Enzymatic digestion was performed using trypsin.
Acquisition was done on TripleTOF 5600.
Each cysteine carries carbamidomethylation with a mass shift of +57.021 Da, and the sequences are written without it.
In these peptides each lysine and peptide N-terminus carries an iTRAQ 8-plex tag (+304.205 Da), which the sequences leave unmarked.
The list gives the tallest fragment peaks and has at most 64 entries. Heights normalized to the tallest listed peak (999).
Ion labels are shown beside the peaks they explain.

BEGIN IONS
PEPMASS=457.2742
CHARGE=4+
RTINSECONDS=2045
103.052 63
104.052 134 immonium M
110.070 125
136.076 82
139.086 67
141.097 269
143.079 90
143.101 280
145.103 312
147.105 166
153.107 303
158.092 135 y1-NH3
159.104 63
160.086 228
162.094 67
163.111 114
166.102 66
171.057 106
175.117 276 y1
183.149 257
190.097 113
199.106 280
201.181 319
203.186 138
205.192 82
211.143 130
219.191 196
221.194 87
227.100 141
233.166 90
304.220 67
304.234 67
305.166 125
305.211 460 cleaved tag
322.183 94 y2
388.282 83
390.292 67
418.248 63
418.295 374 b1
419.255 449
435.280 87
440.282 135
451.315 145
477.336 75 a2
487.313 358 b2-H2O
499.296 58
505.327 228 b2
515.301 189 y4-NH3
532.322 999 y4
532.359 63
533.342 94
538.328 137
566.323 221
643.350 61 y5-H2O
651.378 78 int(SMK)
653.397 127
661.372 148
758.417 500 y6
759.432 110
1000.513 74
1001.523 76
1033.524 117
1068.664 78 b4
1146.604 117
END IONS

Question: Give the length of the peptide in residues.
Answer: The peptide has 10 residues.

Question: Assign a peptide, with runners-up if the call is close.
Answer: LSMKPEPLFR
Probability: 99%
Close rivals: none close